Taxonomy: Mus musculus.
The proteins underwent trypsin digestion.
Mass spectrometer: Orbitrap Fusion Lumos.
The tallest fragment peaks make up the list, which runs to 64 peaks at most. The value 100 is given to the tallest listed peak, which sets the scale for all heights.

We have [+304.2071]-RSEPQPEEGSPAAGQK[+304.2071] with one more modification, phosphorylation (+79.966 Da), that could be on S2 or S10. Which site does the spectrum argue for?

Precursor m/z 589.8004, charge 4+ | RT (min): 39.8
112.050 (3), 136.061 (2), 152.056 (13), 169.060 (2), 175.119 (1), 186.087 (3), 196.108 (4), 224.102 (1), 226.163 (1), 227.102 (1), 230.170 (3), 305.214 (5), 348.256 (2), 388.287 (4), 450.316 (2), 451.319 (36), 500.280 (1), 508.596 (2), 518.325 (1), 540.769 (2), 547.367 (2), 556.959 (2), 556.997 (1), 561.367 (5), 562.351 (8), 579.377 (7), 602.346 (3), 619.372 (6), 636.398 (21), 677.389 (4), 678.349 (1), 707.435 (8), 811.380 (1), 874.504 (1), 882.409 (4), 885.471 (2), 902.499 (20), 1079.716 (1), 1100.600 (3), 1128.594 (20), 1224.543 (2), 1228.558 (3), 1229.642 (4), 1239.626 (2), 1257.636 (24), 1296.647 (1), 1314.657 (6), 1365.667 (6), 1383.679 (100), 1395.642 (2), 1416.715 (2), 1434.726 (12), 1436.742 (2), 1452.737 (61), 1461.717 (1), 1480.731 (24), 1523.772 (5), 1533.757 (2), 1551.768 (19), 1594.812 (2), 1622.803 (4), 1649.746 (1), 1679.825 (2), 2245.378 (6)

There is a fit between b5 at 902.499, b7 at 1128.594 and b8 at 1257.636 and S10, and none between b5 at 902.499, b7 at 1128.594 and b8 at 1257.636 and S2. The modified residue is S10: [+304.2071]-RSEPQPEEGS[+79.9663]PAAGQK[+304.2071].

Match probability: 0.99
Peaks accounted for: 451.319 -> y1; 226.163 -> y1 2+; 579.377 -> y2; 636.398 -> y3; 707.435 -> y4; 677.389 -> b3; 902.499 -> b5; 500.280 -> b6 2+; 1128.594 -> b7; 1257.636 -> b8; 1314.657 -> b9; 1649.746 -> b12; 561.367 -> y2-H2O; 562.351 -> y2-NH3; 619.372 -> y3-NH3; 885.471 -> b5-NH3; 1239.626 -> b8-H2O; 1296.647 -> b9-H2O; 1383.679 -> b10-H3PO4; 1480.731 -> b11-H3PO4; 1551.768 -> b12-H3PO4; 1622.803 -> b13-H3PO4; 874.504 -> a5; 1100.600 -> a7; 1229.642 -> a8; 186.087 -> int. GQ; 227.102 -> int. EP; 305.214 -> whole tag